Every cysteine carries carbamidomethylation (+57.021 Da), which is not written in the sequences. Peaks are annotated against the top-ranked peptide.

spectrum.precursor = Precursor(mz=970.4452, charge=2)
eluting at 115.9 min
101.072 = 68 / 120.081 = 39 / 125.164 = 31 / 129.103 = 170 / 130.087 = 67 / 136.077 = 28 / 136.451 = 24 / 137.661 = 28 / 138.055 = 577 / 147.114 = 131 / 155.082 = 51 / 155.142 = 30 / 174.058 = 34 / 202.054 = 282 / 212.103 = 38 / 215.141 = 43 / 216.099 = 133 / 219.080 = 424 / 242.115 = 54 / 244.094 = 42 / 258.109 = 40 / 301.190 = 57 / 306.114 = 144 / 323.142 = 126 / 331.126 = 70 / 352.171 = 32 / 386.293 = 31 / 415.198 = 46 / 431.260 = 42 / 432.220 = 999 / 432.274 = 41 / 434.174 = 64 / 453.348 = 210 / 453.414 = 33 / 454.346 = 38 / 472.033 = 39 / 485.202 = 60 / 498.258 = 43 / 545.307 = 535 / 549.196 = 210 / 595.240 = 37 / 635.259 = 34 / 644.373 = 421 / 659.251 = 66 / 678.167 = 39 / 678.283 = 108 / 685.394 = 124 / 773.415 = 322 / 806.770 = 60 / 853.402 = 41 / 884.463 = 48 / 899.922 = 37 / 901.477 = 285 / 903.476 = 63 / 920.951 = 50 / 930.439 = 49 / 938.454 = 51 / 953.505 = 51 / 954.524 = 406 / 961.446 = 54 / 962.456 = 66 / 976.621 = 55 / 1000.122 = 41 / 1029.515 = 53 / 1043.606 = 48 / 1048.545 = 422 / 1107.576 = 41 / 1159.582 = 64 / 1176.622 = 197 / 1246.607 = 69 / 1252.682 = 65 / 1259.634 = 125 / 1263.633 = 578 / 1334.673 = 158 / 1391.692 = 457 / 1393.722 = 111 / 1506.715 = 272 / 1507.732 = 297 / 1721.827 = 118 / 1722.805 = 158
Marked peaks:
* 432.220 = y(3) +RQE
* 545.307 = y(4) +I
* 644.373 = y(5) +V
* 773.415 = y(6) +E
* 901.477 = y(7) +Q
* 1048.545 = y(8) +F
* 1263.633 = y(10) +SQ
* 1334.673 = y(11) +A
* 1391.692 = y(12) +G
* 1506.715 = y(13) +D
* 1721.827 = y(15) +SQ
* 219.080 = b(2) +AM(ox)
* 306.114 = b(3) +S
* 434.174 = b(4) +Q
* 549.196 = b(5) +D
* 258.109 = y(2)-H2O
* 415.198 = y(3)-NH3
* 1159.582 = y(9)-NH3
* 1246.607 = y(10)-NH3
* 155.082 = b(2)-CH4SO
* 242.115 = b(3)-CH4SO
* 485.202 = b(5)-CH4SO
* 659.251 = b(7)-H2O
* 961.446 = p-H2O 2+
* 216.099 = int SQ
* 244.094 = int QD
* 331.126 = int SQD
* 101.072 = Q immonium
* 120.081 = F immonium
* 1507.732 = y(13) M+1
Peptide candidates:
1. AM(ox)SQDGASQFQEVIRQE (confidence 99%)
Elemental formula: C79H126N24O31S
Error: +0.9 ppm
Bond coverage: 12 of 16
Taxon: Homo sapiens
Precursor neutral mass: 1938.876 Da

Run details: Origin (species): Homo sapiens. Recorded for this sample: method: Q Exactive, LC-MS/MS. Frag. method: HCD.